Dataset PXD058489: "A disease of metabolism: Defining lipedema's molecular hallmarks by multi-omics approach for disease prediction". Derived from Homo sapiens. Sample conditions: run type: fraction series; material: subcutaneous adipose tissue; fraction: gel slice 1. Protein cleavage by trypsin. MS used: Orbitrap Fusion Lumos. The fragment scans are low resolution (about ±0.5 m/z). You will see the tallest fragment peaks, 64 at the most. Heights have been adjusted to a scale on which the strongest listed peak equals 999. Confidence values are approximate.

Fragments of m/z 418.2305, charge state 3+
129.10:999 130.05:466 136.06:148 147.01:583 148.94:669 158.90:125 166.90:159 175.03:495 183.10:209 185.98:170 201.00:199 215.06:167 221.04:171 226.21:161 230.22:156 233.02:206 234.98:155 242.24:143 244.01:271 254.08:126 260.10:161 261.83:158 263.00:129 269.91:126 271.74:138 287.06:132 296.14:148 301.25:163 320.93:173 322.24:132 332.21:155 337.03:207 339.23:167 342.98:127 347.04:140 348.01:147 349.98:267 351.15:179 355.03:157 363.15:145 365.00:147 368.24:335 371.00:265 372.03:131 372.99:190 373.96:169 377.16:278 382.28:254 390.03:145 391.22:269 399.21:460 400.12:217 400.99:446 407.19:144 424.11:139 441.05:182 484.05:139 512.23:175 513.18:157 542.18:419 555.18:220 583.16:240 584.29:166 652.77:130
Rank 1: KNKAIDAAEHR, probability 55%; else RLELAQTHER, probability 10%
Another sequence also explains some of the peaks.
Neutral mass: 1251.670 Da
Identified fragments, taking the likeliest candidate:
129.10 999 none
130.05 466 none
136.06 148 none
147.01 583 none
148.94 669 none
158.90 125 none
166.90 159 none
175.03 495 y1
183.10 209 none
185.98 170 b3++ or b5+++
201.00 199 none
215.06 167 none
221.04 171 none
226.21 161 none
230.22 156 none
233.02 206 none
234.98 155 none
242.24 143 none
244.01 271 none
254.08 126 none
260.10 161 none
261.83 158 none
263.00 129 none
269.91 126 none
271.74 138 none
287.06 132 none
296.14 148 none
301.25 163 none
320.93 173 none
322.24 132 none
332.21 155 none
337.03 207 none
339.23 167 none
342.98 127 none
347.04 140 none
348.01 147 none
349.98 267 none
351.15 179 none
355.03 157 none
363.15 145 none
365.00 147 none
368.24 335 none
371.00 265 b3 or b7++
372.03 131 none
372.99 190 none
373.96 169 none
377.16 278 none
382.28 254 none
390.03 145 none
391.22 269 none
399.21 460 none
400.12 217 none
400.99 446 none
407.19 144 none
424.11 139 b4-H2O or y3-NH3
441.05 182 y3
484.05 139 none
512.23 175 none
513.18 157 none
542.18 419 none
555.18 220 b5
583.16 240 y5
584.29 166 none
652.77 130 none